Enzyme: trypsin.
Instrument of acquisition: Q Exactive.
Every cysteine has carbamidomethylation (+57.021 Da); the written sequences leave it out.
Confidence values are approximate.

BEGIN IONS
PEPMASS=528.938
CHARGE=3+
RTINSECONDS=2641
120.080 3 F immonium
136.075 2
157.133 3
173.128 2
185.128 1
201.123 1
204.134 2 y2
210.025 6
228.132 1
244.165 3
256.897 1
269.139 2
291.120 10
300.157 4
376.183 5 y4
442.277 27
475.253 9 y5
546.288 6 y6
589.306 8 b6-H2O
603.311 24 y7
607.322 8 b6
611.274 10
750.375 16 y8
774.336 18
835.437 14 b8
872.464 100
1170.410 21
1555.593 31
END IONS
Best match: PHSVSVLDFGAVGDGK - 0.90
Calculated mass: 1583.7944 Da | Share of listed intensity explained: 28% | Backbone bonds with an ion: 7 of 15 | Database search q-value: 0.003 | Neutral mass: 1583.792 Da